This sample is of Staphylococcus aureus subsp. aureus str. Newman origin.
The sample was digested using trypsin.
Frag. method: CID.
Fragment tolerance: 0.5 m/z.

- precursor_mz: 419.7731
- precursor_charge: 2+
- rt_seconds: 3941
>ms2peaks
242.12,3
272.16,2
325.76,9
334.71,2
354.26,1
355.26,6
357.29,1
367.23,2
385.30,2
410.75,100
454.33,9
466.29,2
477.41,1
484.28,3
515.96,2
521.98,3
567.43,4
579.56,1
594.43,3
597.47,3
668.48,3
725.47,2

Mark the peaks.
* 242.12 = y_2
* 272.16 = b_3
* 325.76 = y_6-H2O^2
* 355.26 = y_3
* 367.23 = b_4-H2O
* 385.30 = b_4
* 410.75 = precursor-H2O^2
* 454.33 = y_4
* 466.29 = b_5-H2O
* 484.28 = b_5
* 567.43 = y_5
* 597.47 = b_6
* 668.48 = y_6

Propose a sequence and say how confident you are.
LGTLVLGR[+10.0083]
Est. probability: 0.99
Lower-ranked matches: n/a

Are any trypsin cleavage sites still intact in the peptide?
Zero.

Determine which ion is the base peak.
m/z 410.75 is labelled precursor-H2O^2, which refers to the whole peptide after loss of water.

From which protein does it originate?
Global transcriptional regulator CodY (codY, A6QGF5), residues 123 to 130.